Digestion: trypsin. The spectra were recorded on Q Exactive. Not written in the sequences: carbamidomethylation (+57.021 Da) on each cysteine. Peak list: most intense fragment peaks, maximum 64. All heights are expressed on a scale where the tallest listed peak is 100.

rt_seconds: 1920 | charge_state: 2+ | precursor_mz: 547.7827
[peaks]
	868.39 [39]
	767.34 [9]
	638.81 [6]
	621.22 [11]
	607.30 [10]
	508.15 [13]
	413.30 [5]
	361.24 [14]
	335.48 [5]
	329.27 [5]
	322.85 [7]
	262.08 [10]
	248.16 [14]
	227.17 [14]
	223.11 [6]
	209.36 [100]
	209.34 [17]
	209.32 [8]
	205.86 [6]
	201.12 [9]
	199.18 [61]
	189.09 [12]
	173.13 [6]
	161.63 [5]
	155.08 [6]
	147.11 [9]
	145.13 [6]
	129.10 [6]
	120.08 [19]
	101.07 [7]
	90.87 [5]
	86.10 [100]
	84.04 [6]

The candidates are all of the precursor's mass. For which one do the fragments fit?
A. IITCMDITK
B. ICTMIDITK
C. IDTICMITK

Which one? A, IITCMDITK. Matching b and y ions: 7 for A, 3 for B and 3 for C.

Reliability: 99%
Assigned peaks:
y(1)+	147.11
y(2)+	248.16
y(3)+	361.24
y(5)+	607.30
y(6)+	767.34
y(7)+	868.39
b(2)+	227.17
y(1)-H2O+	129.10
a(2)+	199.18
internal-TC	262.08
internal-TCMD	508.15
Imm-L/I	86.10